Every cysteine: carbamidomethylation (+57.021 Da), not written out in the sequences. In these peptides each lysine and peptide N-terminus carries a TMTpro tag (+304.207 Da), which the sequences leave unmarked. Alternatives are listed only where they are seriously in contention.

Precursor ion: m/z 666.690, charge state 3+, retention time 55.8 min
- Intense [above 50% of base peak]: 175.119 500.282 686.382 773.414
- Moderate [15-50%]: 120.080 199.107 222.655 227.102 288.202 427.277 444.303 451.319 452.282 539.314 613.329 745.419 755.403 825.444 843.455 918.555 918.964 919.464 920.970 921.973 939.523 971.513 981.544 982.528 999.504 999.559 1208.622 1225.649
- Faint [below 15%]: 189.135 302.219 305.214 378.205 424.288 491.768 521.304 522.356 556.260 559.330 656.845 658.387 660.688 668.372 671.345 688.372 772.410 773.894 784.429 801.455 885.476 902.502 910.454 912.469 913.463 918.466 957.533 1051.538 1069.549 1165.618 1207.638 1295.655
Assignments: {"175.119": "y1", "444.303": "y3", "222.655": "y3^2", "559.330": "y4", "688.372": "y5", "801.455": "y6", "902.502": "y7", "999.559": "y8", "500.282": "y8^2", "1225.649": "y10", "613.329": "y10^2", "656.845": "y11^2", "773.894": "y13^2", "452.282": "b1", "539.314": "b2", "686.382": "b3", "773.414": "b4", "999.504": "b6", "912.469": "b13^2", "427.277": "y3-NH3", "671.345": "y5-NH3", "784.429": "y6-NH3", "885.476": "y7-NH3", "981.544": "y8-H2O", "982.528": "y8-NH3", "491.768": "y8-NH3^2", "1207.638": "y10-H2O", "1208.622": "y10-NH3", "1295.655": "y11-NH3", "521.304": "b2-H2O", "668.372": "b3-H2O", "755.403": "b4-H2O", "424.288": "a1", "658.387": "a3", "745.419": "a4", "971.513": "a6", "660.688": "precursor-H2O^3", "199.107": "internal PT", "227.102": "internal PE", "556.260": "internal PTLED", "120.080": "Imm-F", "305.214": "whole tag"}
Likeliest peptide: FSFSPEPTLEDIRR, confident, 99%
Modified residues: only the fixed ones | Formula: C84[13C]7H141N21[15N]2O27 | Calculated monoisotopic mass: 1997.0543 Da | Intensity explained: 73% | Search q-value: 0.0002 | From protein: dCTP pyrophosphatase 1 (DCTPP1, Q9H773) | Protein positions: 23-36 | Species: Homo sapiens | Precursor neutral mass: 1997.048 Da | Order taken from the database: P5-E6, I12-R13

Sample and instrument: Sample from Homo sapiens. The sample: strain: SK-N-BE(2)C; material: cells; medium: DMEM with 10% fetal bovine serum; mixed conditions: Regorafenib vs DMSO vehicle, DHODH shRNA knockdown vs LacZ control; fraction: fraction 7. Proteins were cut into peptides with trypsin. Peptides were fragmented with HCD and the spectra were recorded on Orbitrap Fusion Lumos.